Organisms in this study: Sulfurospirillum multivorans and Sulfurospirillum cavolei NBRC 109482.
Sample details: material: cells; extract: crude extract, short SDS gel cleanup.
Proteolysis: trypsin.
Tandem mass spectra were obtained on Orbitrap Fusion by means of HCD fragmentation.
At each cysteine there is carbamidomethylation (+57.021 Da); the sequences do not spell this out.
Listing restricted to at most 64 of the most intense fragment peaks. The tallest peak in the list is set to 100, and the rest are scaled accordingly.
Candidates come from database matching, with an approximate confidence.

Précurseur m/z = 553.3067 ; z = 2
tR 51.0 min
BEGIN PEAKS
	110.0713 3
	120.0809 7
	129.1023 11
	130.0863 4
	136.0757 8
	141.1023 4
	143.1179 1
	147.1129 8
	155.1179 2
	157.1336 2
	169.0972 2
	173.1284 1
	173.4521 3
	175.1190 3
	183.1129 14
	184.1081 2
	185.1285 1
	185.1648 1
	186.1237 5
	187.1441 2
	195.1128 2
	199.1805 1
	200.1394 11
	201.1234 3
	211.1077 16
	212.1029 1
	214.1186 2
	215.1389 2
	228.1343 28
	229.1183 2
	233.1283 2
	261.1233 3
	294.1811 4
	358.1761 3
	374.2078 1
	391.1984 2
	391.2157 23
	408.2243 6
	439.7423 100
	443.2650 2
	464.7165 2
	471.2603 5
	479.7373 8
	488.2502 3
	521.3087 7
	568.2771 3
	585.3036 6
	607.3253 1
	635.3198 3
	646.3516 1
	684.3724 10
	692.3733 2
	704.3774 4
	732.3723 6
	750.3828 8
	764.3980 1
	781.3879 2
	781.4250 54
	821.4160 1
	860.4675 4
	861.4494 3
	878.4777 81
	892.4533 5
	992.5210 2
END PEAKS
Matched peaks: imm(F) = 120.0809; y1-H2O = 129.1023; y1-NH3 = 130.0863; imm(Y) = 136.0757; y1 = 147.1129; int NP-CO = 184.1081; int PP = 195.1128; a2 = 200.1394; b2-NH3 = 211.1077; int NP = 212.1029; b2 = 228.1343; int PY-CO = 233.1283; int PY = 261.1233; y2 = 294.1811; int PPY = 358.1761; int PYL = 374.2078; y3-NH3 = 391.1984; y6(2+) = 391.2157; y3 = 408.2243; y7(2+) = 439.7423; int PPYL = 471.2603; y8-NH3(2+) = 488.2502; y4 = 521.3087; b5-NH3 = 568.2771; b5 = 585.3036; int PYLNF = 635.3198; y5 = 684.3724; int PPYLNF = 732.3723; y6-NH3 = 764.3980; y6 = 781.4250; y7-NH3 = 861.4494; y7 = 878.4777; y8 = 992.5210
Candidate: INPPYLNFK
Probability: 99%
Modified residues: none | Mass error: +1.9 ppm | Intensity explained: 82% | Cleavages seen: 8 of 8 | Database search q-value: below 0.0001 | From protein: Phenylalanine--tRNA ligase beta subunit (pheT, A0AA86DXI8) | Location: 479-487 | Taxon: Sulfurospirillum multivorans | Precursor neutral mass: 1104.599 Da